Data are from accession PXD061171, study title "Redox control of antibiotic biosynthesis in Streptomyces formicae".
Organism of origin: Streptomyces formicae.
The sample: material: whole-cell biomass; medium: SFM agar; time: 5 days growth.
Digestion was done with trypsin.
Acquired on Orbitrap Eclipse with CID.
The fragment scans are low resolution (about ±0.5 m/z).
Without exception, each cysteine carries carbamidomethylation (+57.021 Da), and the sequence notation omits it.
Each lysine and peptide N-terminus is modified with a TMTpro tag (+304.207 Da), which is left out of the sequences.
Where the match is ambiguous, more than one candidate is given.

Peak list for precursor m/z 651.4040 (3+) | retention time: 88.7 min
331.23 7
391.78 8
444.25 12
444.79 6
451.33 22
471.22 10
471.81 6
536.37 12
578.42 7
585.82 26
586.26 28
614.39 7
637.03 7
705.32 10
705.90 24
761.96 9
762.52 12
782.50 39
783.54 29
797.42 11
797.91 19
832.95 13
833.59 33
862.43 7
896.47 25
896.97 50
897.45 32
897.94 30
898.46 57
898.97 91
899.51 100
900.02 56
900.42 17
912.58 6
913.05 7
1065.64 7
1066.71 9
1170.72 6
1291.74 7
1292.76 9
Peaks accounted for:
782.50 y8
586.26 b8++
705.90 b11++
797.91 b13++
832.95 b14++
536.37 b7++
444.25 b5++
761.96 b12++
391.78 y8++
331.23 b3++
1065.64 y11
1291.74 y13
614.39 y6
1170.72 b8
Proposed peptide: VTRPEALVPAALAALR
Conf.: 0.99
PTMs: only the fixed ones
Calculated monoisotopic mass: 1951.1903 Da
Precursor mass error: -0.1 ppm
Share of listed intensity explained: 23%
Source protein: Epi-inositol hydrolase (KY5_2883c, A0A291Q849)
Location: 164-179
Stretches of unproven order: V1-R3, P4-E5, A6-L7, P9-A10, L15-R16